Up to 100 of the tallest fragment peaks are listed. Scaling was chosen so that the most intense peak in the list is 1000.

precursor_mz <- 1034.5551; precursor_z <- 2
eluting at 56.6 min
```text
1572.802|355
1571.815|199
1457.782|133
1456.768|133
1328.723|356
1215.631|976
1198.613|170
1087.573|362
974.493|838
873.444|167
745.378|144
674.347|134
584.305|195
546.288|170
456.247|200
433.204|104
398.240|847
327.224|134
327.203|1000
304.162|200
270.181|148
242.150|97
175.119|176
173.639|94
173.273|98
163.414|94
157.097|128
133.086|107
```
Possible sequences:
  (+43.01)-IIGAVDQIQLTQAQLEER - strong, 90%
PTMs: carbamylation on the N-terminus
Molecular formula: C88H150N26O31
Precursor error: -0.2 ppm
Share of listed intensity explained: 86%
Cleavages seen: 17 of 17
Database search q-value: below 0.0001
Organism: Mus musculus
Measured neutral mass: 2067.096 Da
Residues the ladder does not order: none
Peak annotations: 175.119: y1, 304.162: y2, 433.204: y3, 546.288: y4, 674.347: y5, 745.378: y6, 873.444: y7, 974.493: y8, 1087.573: y9, 1215.631: y10, 1328.723: y11, 1456.768: y12, 1571.815: y13, 157.097: b1, 270.181: b2, 327.203: b3, 398.240: b4, 1198.613: y10-NH3, 242.150: QI internal, 456.247: VDQI internal, 1457.782: y12 iso1

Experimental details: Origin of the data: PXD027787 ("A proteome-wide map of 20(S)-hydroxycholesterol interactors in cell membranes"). Sample organism: Mus musculus. A biotinylated, photoreactive chemoproteomics probe mimicking the osteogenic oxysterol 20(S)-hydroxycholesterol was used to map its protein interactors in membranes of living mouse fibroblasts. Probe pulldowns with competition by 20(S)-hydroxycholesterol and related sterols were quantified by TMT multiplexing or label-free analysis. The sample: strain: NIH3T3; material: cell lysate; extract: biotinylated 20(S)-hydroxycholesterol probe pulldown. Protease for the digest: trypsin. The technique used to fragment the peptides was HCD.